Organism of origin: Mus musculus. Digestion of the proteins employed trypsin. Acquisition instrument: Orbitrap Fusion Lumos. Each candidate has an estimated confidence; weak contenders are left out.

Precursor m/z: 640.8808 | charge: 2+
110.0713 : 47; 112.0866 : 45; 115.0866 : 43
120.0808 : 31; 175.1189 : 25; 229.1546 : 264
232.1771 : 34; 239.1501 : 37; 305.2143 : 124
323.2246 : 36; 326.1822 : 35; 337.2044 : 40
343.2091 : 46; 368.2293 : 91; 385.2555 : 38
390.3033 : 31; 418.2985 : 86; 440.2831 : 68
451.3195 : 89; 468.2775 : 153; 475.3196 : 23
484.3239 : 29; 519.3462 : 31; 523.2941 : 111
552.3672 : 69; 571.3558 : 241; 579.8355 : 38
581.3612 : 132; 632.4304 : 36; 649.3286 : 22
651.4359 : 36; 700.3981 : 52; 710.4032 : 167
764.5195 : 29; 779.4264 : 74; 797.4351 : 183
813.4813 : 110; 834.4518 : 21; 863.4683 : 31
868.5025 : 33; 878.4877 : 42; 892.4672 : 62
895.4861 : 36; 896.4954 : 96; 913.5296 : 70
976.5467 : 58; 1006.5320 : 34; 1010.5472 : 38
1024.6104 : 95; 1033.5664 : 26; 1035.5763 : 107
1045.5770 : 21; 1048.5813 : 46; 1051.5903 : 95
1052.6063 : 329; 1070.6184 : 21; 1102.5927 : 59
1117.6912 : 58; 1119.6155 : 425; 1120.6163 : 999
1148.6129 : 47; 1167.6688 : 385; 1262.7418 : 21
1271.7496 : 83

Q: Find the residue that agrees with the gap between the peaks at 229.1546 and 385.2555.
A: Observed difference: 156.1009. Matching residue: arginine (R). Residue mass: 156.1011.

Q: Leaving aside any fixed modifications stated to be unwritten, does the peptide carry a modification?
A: Yes, this peptide carries a TMTpro tag on the N-terminus.

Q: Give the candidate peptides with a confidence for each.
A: {"[+304.2071]-YLESVRPL": "almost certain"}

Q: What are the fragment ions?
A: y2 229.1546 | y3 385.2555 | y4 484.3239 | y5 571.3558 | y6 700.3981 | y7 813.4813 | b1 468.2775 | b2 581.3612 | b3 710.4032 | b4 797.4351 | b6 1052.6063 | y3-NH3 368.2293 | b4-H2O 779.4264 | b5-H2O 878.4877 | b6-NH3 1035.5763 | a1 440.2831 | a6 1024.6104 | int SVR 343.2091 | immonium R-NH3 112.0866 | whole tag 305.2143

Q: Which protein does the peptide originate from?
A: Carnitine O-palmitoyltransferase 1, liver isoform (Cpt1a, P97742), residues 186 to 193.

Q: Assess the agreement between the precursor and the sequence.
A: m/z calculated: 640.8803. Resulting error: +0.8 ppm.

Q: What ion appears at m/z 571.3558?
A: The m/z 571.3558 peak is y5, meaning the last 5 residues (SVRPL), charge 1+.

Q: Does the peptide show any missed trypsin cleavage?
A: No.